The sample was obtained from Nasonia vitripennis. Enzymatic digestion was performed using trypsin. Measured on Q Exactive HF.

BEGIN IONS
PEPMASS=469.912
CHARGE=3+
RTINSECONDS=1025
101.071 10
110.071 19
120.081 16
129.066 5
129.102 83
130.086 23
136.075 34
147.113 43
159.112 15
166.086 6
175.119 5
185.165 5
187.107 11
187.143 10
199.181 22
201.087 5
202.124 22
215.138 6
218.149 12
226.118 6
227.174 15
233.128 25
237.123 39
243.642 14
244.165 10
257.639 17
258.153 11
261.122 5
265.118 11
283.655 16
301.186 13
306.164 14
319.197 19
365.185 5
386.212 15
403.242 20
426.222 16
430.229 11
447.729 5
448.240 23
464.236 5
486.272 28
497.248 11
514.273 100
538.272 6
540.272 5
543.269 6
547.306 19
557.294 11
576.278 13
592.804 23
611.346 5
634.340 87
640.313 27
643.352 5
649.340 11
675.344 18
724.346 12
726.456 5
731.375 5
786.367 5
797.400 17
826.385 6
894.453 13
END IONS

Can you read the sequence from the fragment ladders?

The precursor at m/z 469.912, charge 3+, has a neutral mass of 1406.714 Da.

Start at 19.018 (water plus a proton) and follow the y series from the C-terminus:
y1 147.113: +128.095 = K
y2 218.149: +71.036 = A
y3 319.197: +101.048 = T
y4 448.240: +129.043 = E
y5 547.306: +99.066 = V
y6 634.340: +87.034 = S
y7 797.400: +163.060 = Y
y8 894.453: +97.053 = P
Gap between the last y ion and the whole peptide (MH+): 513.27 = unidentified residues

Beginning at a proton (1.007), read the b ions from the N-terminus:
b2 258.153: +257.146 = a gap (could be E + K, or R + T, in either order)
b3 386.212: +128.059 = Q
b4 514.273: +128.061 = Q

From these steps alone: <gap 257.146>QQPYSVETAK.

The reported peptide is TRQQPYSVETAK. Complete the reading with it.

257.146: TR, 257.149 by calculation
The whole peptide comes to 1406.715 Da, against 1406.714 measured.

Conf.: 0.99
Fragment ions: 101.07: imm(Q), 129.10: y1-H2O, 130.09: y1-NH3, 136.08: imm(Y), 147.11: y1, 159.11: SV-CO internal, 187.11: SV internal, 218.15: y2, 226.12: QP internal, 233.13: PY-CO internal, 257.64: b4++, 258.15: b2, 261.12: PY internal, 301.19: y3-H2O, 306.16: b5++, 319.20: y3, 386.21: b3, 430.23: y4-H2O, 447.73: y8++, 448.24: y4, 464.24: prec-NH3+++, 497.25: b4-NH3, 514.27: b4, 547.31: y5, 634.34: y6, 797.40: y7, 894.45: y8